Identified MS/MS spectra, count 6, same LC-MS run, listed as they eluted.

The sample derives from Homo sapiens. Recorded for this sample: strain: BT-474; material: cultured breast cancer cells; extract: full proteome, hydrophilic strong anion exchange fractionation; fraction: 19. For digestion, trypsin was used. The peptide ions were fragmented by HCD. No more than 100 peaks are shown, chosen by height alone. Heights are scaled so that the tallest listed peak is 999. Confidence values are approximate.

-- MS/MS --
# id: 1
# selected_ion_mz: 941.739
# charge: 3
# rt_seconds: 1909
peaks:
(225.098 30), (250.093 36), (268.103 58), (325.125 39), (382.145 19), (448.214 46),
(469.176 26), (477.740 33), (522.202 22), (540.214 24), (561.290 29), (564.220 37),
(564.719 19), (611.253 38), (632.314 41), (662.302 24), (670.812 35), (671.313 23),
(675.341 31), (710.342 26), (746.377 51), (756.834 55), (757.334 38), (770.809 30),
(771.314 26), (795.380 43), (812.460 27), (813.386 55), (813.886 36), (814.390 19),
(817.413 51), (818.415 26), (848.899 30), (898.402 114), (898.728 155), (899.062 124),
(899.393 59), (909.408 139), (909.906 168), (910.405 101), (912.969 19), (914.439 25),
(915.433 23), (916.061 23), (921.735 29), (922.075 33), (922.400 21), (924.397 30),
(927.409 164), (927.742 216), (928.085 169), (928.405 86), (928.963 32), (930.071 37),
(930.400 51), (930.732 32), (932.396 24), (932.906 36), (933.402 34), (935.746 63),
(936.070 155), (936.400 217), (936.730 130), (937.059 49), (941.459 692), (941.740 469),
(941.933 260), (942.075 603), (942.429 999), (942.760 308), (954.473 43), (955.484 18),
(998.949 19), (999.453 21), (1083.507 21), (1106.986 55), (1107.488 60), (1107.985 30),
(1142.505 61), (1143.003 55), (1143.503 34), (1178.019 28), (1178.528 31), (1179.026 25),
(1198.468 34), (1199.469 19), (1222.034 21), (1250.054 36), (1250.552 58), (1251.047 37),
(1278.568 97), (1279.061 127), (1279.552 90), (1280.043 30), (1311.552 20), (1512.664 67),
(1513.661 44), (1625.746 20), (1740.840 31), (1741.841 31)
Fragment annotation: 448.214 y4, 675.341 y6, 746.377 y7, 817.413 y8, 954.473 y9, 477.740 y9 2+, 1083.507 y10, 670.812 y12 2+, 1512.664 y14, 756.834 y14 2+, 1625.746 y15, 813.386 y15 2+, 848.899 y16 2+, 998.949 y19 2+, 1106.986 y21 2+, 1142.505 y22 2+, 1178.019 y23 2+, 1250.054 y25 2+, 1278.568 y26 2+, 268.103 b2, 325.125 b3, 382.145 b4, 469.176 b5, 540.214 b6, 611.253 b7, 564.220 b12 2+, 1198.468 b13, 1311.552 b14, 662.302 y12-NH3 2+, 250.093 b2-H2O, 522.202 b6-H2O, 935.746 p-H2O 3+, 936.070 p-NH3 3+, 941.740 p 3+, 564.719 b12 2+ 13C, 671.313 y12 2+ 13C, 757.334 y14 2+ 13C, 813.886 y15 2+ 13C, 814.390 y15 2+ 13C2, 818.415 y8 13C, 936.400 p-NH3 3+ 13C, 936.730 p-NH3 3+ 13C2, 937.059 p-NH3 3+ 13C3, 942.075 p 3+ 13C, 955.484 y9 13C, 999.453 y19 2+ 13C, 1107.488 y21 2+ 13C, 1107.985 y21 2+ 13C2, 1143.003 y22 2+ 13C, 1143.503 y22 2+ 13C2, 1178.528 y23 2+ 13C, 1179.026 y23 2+ 13C2, 1199.469 b13 13C, 1250.552 y25 2+ 13C, 1251.047 y25 2+ 13C2, 1279.061 y26 2+ 13C, 1279.552 y26 2+ 13C2, 1513.661 y14 13C
Sequence: (+43.01)-SHGGSAASEDNAAIGDQEEHAANIGSER
Probability correct: 0.99

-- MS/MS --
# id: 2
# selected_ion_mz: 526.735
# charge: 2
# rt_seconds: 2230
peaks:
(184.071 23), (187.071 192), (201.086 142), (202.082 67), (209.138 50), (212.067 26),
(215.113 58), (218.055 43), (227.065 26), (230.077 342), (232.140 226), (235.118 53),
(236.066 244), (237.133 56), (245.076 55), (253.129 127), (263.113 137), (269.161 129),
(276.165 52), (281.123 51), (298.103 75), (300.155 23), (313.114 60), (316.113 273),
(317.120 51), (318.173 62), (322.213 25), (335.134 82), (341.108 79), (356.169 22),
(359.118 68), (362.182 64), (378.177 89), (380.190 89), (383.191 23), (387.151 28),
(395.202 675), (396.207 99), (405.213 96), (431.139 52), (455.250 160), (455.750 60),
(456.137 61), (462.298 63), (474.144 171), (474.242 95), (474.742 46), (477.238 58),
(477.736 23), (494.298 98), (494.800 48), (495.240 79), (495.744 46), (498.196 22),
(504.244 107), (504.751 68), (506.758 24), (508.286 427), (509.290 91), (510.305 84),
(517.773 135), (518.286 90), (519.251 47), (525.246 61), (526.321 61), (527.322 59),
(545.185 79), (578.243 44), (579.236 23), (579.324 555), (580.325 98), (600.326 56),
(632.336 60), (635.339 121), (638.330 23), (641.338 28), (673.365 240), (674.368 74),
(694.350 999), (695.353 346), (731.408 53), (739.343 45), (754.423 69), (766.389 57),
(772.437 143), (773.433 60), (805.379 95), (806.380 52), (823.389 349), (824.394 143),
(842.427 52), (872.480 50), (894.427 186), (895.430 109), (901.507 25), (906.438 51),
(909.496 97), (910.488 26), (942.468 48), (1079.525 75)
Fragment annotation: 232.140 y2, 395.202 y3, 508.286 y4, 579.324 y5, 694.350 y6, 823.389 y7, 894.427 y8, 230.077 b2, 359.118 b3, 474.144 b4, 545.185 b5, 215.113 y2-NH3, 378.177 y3-NH3, 805.379 y7-H2O, 212.067 b2-H2O, 341.108 b3-H2O, 456.137 b4-H2O, 202.082 a2, 187.071 internal-DA, 201.086 internal-AE, 227.065 internal-ED-H2O, 245.076 internal-ED, 298.103 internal-AED-H2O, 300.155 internal-DAI, 316.113 internal-AED, 387.151 internal-AEDA, 405.213 internal-AIYG, 396.207 y3 13C, 509.290 y4 13C, 580.325 y5 13C, 695.353 y6 13C, 806.380 y7-H2O 13C, 824.394 y7 13C, 895.430 y8 13C
Sequence: (+43.01)-DAEDAIYGR
Probability correct: 0.99

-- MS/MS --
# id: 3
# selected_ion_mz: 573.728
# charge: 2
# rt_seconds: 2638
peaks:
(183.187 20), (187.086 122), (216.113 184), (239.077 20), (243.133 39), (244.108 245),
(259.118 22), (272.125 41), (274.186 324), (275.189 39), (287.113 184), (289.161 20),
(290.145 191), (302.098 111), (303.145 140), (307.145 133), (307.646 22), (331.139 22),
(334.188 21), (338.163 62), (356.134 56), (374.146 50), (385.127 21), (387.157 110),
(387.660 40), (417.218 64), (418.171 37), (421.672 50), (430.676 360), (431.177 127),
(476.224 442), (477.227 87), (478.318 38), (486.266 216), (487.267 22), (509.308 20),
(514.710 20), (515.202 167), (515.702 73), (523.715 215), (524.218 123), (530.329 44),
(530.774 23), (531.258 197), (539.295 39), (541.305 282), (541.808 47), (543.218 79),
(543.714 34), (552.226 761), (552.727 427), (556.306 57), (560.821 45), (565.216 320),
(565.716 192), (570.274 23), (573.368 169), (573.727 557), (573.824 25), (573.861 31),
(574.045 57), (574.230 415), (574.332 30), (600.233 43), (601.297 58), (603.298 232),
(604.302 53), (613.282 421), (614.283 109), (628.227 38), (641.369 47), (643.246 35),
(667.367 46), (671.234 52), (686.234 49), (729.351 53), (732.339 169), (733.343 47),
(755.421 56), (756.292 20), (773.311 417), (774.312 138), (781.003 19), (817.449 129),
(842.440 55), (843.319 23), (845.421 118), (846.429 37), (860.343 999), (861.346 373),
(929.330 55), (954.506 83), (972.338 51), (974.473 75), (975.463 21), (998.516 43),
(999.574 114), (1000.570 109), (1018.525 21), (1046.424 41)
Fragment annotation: 290.145 y2, 476.224 y3, 613.282 y4, 307.145 y4 2+, 773.311 y5, 387.157 y5 2+, 860.343 y6, 430.676 y6 2+, 1046.424 y7, 523.715 y7 2+, 287.113 b2, 374.146 b3, 671.234 b5, 972.338 b7, 756.292 y5-NH3, 843.319 y6-NH3, 421.672 y6-H2O 2+, 514.710 y7-H2O 2+, 515.202 y7-NH3 2+, 356.134 b3-H2O, 259.118 a2, 565.216 p-NH3 2+, 573.727 p 2+, 385.127 internal-SC(+57.02)H, 307.646 y4 2+ 13C, 387.660 y5 2+ 13C, 431.177 y6 2+ 13C, 477.227 y3 13C, 515.702 y7-NH3 2+ 13C, 524.218 y7 2+ 13C, 565.716 p-NH3 2+ 13C, 614.283 y4 13C, 774.312 y5 13C, 861.346 y6 13C
Sequence: (+43.01)-GWSC(+57.02)HWDR
Probability correct: 0.99

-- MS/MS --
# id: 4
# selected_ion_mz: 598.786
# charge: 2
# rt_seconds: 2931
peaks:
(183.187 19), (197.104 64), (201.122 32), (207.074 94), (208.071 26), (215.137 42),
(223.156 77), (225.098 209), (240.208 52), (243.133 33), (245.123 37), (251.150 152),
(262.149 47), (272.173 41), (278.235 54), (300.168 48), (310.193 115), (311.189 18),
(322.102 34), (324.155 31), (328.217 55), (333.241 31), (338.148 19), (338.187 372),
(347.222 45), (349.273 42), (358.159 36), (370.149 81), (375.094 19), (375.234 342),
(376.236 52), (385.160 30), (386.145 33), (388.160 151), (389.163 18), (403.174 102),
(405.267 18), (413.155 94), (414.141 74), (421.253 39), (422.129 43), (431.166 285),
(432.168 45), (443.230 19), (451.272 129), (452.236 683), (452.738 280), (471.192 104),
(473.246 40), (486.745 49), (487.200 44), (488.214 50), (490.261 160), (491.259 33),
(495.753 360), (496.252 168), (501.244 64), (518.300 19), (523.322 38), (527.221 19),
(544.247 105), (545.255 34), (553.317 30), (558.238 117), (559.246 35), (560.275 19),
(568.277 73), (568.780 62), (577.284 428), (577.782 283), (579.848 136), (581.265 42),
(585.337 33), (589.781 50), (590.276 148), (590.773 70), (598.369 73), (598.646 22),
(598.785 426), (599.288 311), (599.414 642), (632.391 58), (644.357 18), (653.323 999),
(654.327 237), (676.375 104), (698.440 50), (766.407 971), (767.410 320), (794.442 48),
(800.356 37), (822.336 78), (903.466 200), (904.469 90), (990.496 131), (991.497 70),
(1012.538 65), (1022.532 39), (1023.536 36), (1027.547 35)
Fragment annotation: 262.149 y2, 375.234 y3, 490.261 y4, 653.323 y5, 766.407 y6, 903.466 y7, 452.236 y7 2+, 990.496 y8, 495.753 y8 2+, 207.074 b1, 431.166 b3, 544.247 b4, 822.336 b6, 245.123 y2-NH3, 443.230 y7-H2O 2+, 486.745 y8-H2O 2+, 413.155 b3-H2O, 403.174 a3, 589.781 p-H2O 2+, 590.276 p-NH3 2+, 598.785 p 2+, 197.104 internal-SH-CO, 201.122 internal-LS, 223.156 internal-HL-CO, 225.098 internal-SH, 251.150 internal-HL, 501.244 internal-SHLY, 376.236 y3 13C, 432.168 b3 13C, 452.738 y7 2+ 13C, 491.259 y4 13C, 496.252 y8 2+ 13C, 545.255 b4 13C, 590.773 p-NH3 2+ 13C, 599.288 p 2+ 13C, 654.327 y5 13C, 767.410 y6 13C, 904.469 y7 13C, 991.497 y8 13C
Sequence: (+43.01)-YSHLYDLSR
Probability correct: 0.99

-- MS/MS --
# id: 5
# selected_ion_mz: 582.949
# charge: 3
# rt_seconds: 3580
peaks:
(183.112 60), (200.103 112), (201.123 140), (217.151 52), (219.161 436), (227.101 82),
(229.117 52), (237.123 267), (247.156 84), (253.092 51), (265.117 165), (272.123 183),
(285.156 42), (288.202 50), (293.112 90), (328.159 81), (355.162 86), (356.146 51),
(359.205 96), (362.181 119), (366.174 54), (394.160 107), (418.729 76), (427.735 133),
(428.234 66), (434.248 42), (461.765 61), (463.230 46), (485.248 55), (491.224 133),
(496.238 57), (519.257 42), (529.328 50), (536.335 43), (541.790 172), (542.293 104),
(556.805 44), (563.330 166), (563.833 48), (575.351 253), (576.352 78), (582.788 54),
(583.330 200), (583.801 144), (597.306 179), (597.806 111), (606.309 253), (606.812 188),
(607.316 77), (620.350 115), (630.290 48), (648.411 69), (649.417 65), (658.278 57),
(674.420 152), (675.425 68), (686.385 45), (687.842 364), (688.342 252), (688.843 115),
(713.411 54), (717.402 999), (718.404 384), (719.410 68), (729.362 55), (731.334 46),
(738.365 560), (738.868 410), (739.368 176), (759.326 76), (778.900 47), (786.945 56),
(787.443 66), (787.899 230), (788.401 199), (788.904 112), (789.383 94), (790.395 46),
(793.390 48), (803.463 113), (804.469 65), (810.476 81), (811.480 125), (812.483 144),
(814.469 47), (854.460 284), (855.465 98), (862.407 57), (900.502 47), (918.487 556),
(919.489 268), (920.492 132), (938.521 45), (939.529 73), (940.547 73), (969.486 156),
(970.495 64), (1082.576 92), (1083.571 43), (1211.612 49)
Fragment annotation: 288.202 y2, 563.330 y4, 620.350 y5, 717.402 y6, 359.205 y6 2+, 854.460 y7, 427.735 y7 2+, 969.486 y8, 485.248 y8 2+, 1082.576 y9, 541.790 y9 2+, 1211.612 y10, 606.309 y10 2+, 687.842 y11 2+, 738.365 y12 2+, 787.899 y13 2+, 272.123 b2, 597.306 y10-H2O 2+, 729.362 y12-H2O 2+, 778.900 y13-H2O 2+, 355.162 b3-H2O, 183.112 internal-VT-H2O, 201.123 internal-VT, 229.117 internal-LD, 237.123 internal-TY-CO, 253.092 internal-DH, 265.117 internal-TY, 293.112 internal-YE, 366.174 internal-LDH, 394.160 internal-TYE, 463.230 internal-LDHP, 428.234 y7 2+ 13C, 542.293 y9 2+ 13C, 597.806 y10-H2O 2+ 13C, 606.812 y10 2+ 13C, 607.316 y10 2+ 13C2, 688.342 y11 2+ 13C, 688.843 y11 2+ 13C2, 718.404 y6 13C, 719.410 y6 13C2, 738.868 y12 2+ 13C, 739.368 y12 2+ 13C2, 788.401 y13 2+ 13C, 788.904 y13 2+ 13C2, 855.465 y7 13C, 970.495 y8 13C, 1083.571 y9 13C
Sequence: (+43.01)-EVTYELDHPGFQIR
Probability correct: 0.99

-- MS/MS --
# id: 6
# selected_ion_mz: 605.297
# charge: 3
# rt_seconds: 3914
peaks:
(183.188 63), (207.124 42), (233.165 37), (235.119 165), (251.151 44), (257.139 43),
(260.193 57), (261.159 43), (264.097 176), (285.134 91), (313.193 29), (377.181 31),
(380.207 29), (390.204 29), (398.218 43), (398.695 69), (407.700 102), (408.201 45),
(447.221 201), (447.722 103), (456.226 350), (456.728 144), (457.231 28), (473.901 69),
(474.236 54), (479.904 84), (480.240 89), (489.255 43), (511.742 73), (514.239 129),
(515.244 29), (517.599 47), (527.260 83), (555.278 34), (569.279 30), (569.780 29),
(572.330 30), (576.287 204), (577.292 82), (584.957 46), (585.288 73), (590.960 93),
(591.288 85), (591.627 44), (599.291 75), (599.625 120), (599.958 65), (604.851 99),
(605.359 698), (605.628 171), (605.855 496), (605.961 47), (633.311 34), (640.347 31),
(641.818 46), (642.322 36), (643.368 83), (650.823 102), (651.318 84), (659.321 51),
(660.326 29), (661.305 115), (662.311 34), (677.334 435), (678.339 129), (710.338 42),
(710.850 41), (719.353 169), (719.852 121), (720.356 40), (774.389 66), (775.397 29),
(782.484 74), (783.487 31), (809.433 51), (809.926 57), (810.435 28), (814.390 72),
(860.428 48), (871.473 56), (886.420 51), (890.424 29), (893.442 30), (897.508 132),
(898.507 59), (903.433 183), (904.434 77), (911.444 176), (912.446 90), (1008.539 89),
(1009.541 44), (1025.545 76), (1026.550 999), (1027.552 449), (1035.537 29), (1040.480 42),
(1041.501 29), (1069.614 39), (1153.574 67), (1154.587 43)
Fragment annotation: 489.255 y4, 576.287 y5, 677.334 y6, 814.390 y7, 407.700 y7 2+, 911.444 y8, 456.226 y8 2+, 1040.480 y9, 1153.574 y10, 650.823 y11 2+, 719.353 y12 2+, 479.904 y12 3+, 517.599 y13 3+, 264.097 b2, 377.181 b3, 514.239 b4, 661.305 b5, 774.389 b6, 903.433 b7, 569.279 b9 2+, 659.321 y6-H2O, 398.695 y7-H2O 2+, 893.442 y8-H2O, 447.221 y8-H2O 2+, 511.742 y9-H2O 2+, 641.818 y11-H2O 2+, 633.311 a5, 599.291 p-H2O 3+, 599.625 p-NH3 3+, 207.124 internal-PH-CO, 233.165 internal-FL-CO, 235.119 internal-PH, 251.151 internal-LH, 257.139 internal-HF-CO, 261.159 internal-FL, 285.134 internal-HF, 390.204 internal-FLE, 398.218 internal-LHF, 527.260 internal-HFLE, 408.201 y7 2+ 13C, 447.722 y8-H2O 2+ 13C, 456.728 y8 2+ 13C, 457.231 y8 2+ 13C2, 480.240 y12 3+ 13C, 515.244 b4 13C, 569.780 b9 2+ 13C, 577.292 y5 13C, 599.958 p-NH3 3+ 13C, 642.322 y11-H2O 2+ 13C, 660.326 y6-H2O 13C, 662.311 b5 13C, 678.339 y6 13C, 719.852 y12 2+ 13C, 720.356 y12 2+ 13C2, 775.397 b6 13C, 904.434 b7 13C, 912.446 y8 13C, 1154.587 y10 13C
Sequence: (+43.01)-GYLHFLEPHTSGWAR
Probability correct: 0.99